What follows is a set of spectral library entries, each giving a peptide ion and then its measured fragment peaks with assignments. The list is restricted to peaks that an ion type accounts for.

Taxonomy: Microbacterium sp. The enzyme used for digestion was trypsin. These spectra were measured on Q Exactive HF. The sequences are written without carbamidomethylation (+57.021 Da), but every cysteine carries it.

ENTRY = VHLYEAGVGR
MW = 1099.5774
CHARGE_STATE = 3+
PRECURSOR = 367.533
       m/z  intensity annotation
    84.045         33 imm(E-H2O)
    86.097         46   imm(L/I)
   102.055         32     imm(E)
   110.072         14     imm(H)
   136.076         61     imm(Y)
   175.119         38         y1
   215.114         17     y2-NH3
   232.140         69         y2
   237.135         53         b2
   331.211         20         y3
   350.219         63         b3
   388.230        100         y4
   459.268         20         y5
   513.284         11         b4
Match probability: 99%

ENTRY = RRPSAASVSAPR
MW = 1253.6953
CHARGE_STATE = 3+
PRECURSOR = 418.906
       m/z  intensity annotation
   112.088         24 imm(R-NH3)
   158.092         11     y1-NH3
   175.119         41         y1
   255.146         57     y2-NH3
   272.173         11         y2
   343.208         23         y3
   430.241        100         y4
   456.754         14       b9^2
   529.311         26         y5
   551.306         15     b5-NH3
   616.343         37         y6
   709.374         14     b7-NH3
Match probability: 99%

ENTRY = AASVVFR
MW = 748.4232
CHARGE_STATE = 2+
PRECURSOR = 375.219
       m/z  intensity annotation
    72.081         23     imm(V)
   115.087        100         a2
   120.081         15     imm(F)
   143.081         52         b2
   159.113         22 int. SV-CO
   175.119         81         y1
   187.107         17    int. SV
   421.257         69         y3
   520.323         20         y4
   607.361         21         y5
Match probability: 98%